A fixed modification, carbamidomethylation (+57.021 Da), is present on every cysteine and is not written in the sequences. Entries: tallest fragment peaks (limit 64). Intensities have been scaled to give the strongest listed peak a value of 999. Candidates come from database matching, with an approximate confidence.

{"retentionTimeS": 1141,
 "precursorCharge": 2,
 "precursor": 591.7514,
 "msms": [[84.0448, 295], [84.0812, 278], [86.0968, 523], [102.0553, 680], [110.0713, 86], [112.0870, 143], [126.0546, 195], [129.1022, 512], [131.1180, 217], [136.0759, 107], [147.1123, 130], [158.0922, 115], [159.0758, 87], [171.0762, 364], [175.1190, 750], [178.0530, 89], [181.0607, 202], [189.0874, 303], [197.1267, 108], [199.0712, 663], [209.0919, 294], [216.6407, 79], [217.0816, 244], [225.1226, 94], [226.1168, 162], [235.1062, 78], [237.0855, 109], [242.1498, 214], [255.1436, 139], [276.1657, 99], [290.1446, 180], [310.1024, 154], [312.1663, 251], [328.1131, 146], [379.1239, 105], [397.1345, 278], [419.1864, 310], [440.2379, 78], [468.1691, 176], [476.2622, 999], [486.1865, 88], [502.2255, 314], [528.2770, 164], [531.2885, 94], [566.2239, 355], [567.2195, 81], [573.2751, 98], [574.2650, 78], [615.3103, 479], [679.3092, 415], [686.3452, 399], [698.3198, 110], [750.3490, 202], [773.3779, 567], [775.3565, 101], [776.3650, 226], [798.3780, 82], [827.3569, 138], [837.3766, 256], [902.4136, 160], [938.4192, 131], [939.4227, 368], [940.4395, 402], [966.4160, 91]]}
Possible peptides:
1) ESESALM[Oxidation]EDR	99%
Modified residues: oxidation on M7 | Calculated mass: 1181.4870 Da | Precursor mass error: +1.0 ppm | Matched intensity: 49% | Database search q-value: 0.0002 | Precursor neutral mass: 1181.488 Da | Residues whose order the peaks leave open: E1-S2
Peaks accounted for: 175.1190 = y1; 290.1446 = y2; 419.1864 = y3; 566.2239 = y4; 679.3092 = y5; 750.3490 = y6; 837.3766 = y7; 966.4160 = y8; 217.0816 = b2; 158.0922 = y1-NH3; 502.2255 = y4-CH4SO; 615.3103 = y5-CH4SO; 686.3452 = y6-CH4SO; 773.3779 = y7-CH4SO; 199.0712 = b2-H2O; 328.1131 = b3-H2O; 486.1865 = b5-H2O; 102.0553 = a1; 189.0874 = a2; 84.0448 = immonium E-H2O; 86.0968 = immonium L/I; 112.0870 = immonium R-NH3

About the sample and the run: Biological source: Homo sapiens. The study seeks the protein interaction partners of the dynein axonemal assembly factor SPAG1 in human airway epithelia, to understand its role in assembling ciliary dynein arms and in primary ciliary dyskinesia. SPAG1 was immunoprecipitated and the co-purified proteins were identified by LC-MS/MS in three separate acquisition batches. The proteins had been digested by trypsin. Data were collected with HCD fragmentation on Q Exactive HF.